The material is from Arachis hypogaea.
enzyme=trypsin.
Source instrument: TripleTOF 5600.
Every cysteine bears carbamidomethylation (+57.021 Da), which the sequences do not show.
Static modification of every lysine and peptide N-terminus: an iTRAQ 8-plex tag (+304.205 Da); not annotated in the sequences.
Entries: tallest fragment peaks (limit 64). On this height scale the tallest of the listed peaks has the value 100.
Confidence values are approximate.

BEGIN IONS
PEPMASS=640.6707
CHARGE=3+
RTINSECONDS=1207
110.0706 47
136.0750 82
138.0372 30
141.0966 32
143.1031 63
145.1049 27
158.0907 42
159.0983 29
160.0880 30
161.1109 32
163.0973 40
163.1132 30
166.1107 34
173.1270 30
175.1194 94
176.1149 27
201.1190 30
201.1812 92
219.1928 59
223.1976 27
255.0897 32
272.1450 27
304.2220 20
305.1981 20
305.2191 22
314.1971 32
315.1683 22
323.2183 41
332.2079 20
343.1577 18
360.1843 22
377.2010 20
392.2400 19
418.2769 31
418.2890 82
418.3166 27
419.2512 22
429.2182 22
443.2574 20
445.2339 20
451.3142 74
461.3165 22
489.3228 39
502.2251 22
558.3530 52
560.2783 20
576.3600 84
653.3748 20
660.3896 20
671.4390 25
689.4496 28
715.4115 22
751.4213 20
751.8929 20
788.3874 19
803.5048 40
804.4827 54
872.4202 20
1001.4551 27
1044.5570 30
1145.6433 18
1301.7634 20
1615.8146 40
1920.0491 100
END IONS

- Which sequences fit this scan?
  LASINVENVETN(deam)RR - high; LASINVEN(deam)VETNRR - very low
Too few site-determining ions to place the modification firmly.

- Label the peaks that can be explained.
  y1 (175.1194) | y2^2+ (166.1107) | y7^2+ (445.2339) | y13^2+ (751.8929) | b1 (418.2890) | b2 (489.3228) | b3 (576.3600) | b4 (689.4496) | b5 (803.5048) | b8 (1145.6433) | y1-17 (158.0907) | y2-17 (314.1971) | y3-17 (429.2182) | y7-17 (872.4202) | y8-17 (1001.4551) | b3-18 (558.3530) | b4-18 (671.4390) | prec (1920.0491) | SIN internal (315.1683) | NVE internal (343.1577) | ETN(deam)R internal (502.2251)